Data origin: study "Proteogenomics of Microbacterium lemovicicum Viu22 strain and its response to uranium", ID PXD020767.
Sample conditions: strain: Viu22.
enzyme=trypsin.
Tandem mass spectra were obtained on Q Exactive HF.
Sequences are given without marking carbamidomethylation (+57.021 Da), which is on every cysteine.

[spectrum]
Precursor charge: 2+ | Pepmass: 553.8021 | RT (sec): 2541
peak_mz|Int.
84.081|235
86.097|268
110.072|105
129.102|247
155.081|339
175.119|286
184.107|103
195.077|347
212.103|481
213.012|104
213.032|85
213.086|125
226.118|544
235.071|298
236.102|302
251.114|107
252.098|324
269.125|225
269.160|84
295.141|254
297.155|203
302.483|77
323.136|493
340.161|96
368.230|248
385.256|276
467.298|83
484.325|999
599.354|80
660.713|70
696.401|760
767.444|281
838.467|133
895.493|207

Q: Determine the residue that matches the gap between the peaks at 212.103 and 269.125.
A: It works out to 57.022, which fits glycine (G) (residue mass 57.021).

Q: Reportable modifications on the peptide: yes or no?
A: No, there is none to report.

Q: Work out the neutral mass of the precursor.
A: 1105.590 Da; that is (m/z − 1.00728) times 2.

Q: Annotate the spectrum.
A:
- 175.119: y1
- 385.256: y3
- 484.325: y4
- 599.354: y5
- 696.401: y6
- 767.444: y7
- 838.467: y8
- 895.493: y9
- 212.103: b2
- 269.125: b3
- 340.161: b4
- 368.230: y3-NH3
- 467.298: y4-NH3
- 195.077: b2-NH3
- 251.114: b3-H2O
- 252.098: b3-NH3
- 323.136: b4-NH3
- 184.107: a2
- 155.081: int PG
- 213.086: int PD
- 226.118: int PGA
- 297.155: int PGAA
- 86.097: imm L/I

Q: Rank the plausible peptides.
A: NPGAAPDVPLR
Confidence in the match: firm